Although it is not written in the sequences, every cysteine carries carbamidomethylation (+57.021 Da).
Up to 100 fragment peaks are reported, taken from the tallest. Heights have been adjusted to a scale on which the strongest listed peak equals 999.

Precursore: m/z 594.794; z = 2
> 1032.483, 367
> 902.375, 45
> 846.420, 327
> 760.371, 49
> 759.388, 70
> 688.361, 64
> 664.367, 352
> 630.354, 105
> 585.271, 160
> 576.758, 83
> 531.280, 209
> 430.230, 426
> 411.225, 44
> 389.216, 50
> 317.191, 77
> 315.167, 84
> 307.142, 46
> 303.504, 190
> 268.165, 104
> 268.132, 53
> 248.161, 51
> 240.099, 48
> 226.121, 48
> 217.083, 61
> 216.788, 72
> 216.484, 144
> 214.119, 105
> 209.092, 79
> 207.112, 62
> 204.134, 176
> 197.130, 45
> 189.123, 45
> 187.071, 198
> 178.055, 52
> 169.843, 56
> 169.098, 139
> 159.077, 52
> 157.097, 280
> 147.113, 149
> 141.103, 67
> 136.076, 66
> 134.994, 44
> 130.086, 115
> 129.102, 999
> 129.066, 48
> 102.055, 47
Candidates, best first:
1. GVGESEVTPEGK - 0.99
Modified residues: none; Share of listed intensity explained: 60%; From protein: Protein translocase subunit SecD (secD, A0ABT6TDK3); Position in protein: 74-85; Precursor neutral mass: 1187.573 Da; Residues the ladder does not order: G1-V2, E6-V7, P9-E10
Fragment annotation:
imm(E)	102.055
a2	129.102
y1-NH3	130.086
y1	147.113
b2	157.097
int(GE-CO)	159.077
int(GE)	187.071
y2	204.134
b3	214.119
int(ES)	217.083
y3-H2O	315.167
y4	430.230
y5	531.280
y7	759.388
y8	846.420
y10	1032.483

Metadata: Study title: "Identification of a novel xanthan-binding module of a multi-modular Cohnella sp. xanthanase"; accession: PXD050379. Species: Cohnella sp. Sample details: strain: 56 VKM B-36720; genome: JAZDQE000000000; material: culture supernatant (secretome); extract: in-gel tryptic digest. Protease used: trypsin. Measured on Q Exactive HF (HCD).